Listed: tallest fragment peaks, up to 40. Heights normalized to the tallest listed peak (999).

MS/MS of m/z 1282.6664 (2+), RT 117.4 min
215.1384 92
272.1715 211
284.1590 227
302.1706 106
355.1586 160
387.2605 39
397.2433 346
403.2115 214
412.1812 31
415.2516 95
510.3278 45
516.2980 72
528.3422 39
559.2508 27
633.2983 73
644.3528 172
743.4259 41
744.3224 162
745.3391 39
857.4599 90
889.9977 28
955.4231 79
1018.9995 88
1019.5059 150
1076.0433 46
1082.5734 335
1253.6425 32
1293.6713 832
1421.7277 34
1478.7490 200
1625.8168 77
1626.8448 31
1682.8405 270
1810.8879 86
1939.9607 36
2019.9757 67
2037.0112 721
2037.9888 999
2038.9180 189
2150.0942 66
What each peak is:
215.1384 b2
272.1715 y2
284.1590 b3-H2O
302.1706 b3
355.1586 internal PEQ
387.2605 a4
397.2433 b4-H2O
403.2115 y3
412.1812 internal PEQG
415.2516 b4
510.3278 b5-H2O
516.2980 y4
528.3422 b5
559.2508 internal PEQGF
644.3528 y5
743.4259 y6
857.4599 y7
1018.9995 y18 2+
1019.5059 y18 2+ M+1
1082.5734 y9
1253.6425 b12-H2O
1293.6713 y11
1421.7277 y12
1478.7490 y13
1625.8168 y14
1682.8405 y15
1810.8879 y16
2019.9757 y18-NH3
2037.0112 y18
2150.0942 y19
Match: TLSILPEQGFGQPNPQNVQIMPR [0.99]
Mass error: -1.3 ppm
Bonds covered: 17 of 22
Source protein: Peptidyl-prolyl cis-trans isomerase (PA4558, Q9HVM6)
Residues: 63-85
Taxon: Pseudomonas aeruginosa
Residues the ladder does not order: T1-L2, P6-E7, P13-N14, P15-Q16, P22-R23

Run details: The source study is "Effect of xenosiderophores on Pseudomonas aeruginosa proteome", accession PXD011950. Sampled organism(s): Pseudomonas aeruginosa PAO1. Conditions of this sample: strain: PAO1; material: cell lysate; medium: iron-starvation medium. Proteins were proteolysed with trypsin. MS used: Q Exactive.